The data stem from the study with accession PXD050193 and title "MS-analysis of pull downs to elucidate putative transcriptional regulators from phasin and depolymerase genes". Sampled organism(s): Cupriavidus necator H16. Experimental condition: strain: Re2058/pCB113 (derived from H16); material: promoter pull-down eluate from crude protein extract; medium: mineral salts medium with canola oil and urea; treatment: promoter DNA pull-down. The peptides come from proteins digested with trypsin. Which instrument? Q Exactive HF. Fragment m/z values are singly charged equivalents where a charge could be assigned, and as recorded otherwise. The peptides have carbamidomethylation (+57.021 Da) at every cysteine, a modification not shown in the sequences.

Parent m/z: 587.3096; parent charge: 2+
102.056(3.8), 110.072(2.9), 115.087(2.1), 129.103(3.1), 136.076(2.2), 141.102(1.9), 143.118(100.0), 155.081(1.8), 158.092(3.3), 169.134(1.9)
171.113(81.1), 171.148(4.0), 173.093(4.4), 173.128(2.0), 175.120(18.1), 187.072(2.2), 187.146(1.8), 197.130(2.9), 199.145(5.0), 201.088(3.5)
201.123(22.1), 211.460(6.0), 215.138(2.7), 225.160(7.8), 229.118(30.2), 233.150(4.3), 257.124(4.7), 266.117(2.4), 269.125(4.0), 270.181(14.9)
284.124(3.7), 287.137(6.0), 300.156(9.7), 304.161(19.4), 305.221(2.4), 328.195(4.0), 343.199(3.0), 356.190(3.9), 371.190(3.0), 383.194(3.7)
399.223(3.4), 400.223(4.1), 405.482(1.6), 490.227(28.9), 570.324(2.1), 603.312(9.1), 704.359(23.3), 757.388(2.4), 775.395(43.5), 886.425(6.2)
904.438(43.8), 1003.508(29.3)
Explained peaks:
mz,ion
143.118,a2
171.113,b2
904.438,y8
775.395,y7
229.118,VE internal
1003.508,y9
490.227,y4
704.359,y6
201.123,VE-CO internal
304.161,y2
175.120,y1
270.181,b3
300.156,VEA internal
603.312,y5
886.425,y8-H2O
287.137,y2-NH3
199.145,VV internal
173.093,AT internal
171.148,VV-CO internal
102.056,Imm-E
201.088,EA internal
399.223,b4
158.092,y1-NH3
343.199,ATLG internal
197.130,TL-H2O internal
215.138,TL internal
757.388,y7-H2O
187.072,GE internal
187.146,TL-CO internal
155.081,AT-H2O internal
Best hit: AVVEATLGEER, 99%
Elemental formula: C49H84N14O19; Calculated mass: 1172.6037 Da; Mass error: +0.8 ppm; Explained intensity: 88%; Bonds covered: 8 of 10; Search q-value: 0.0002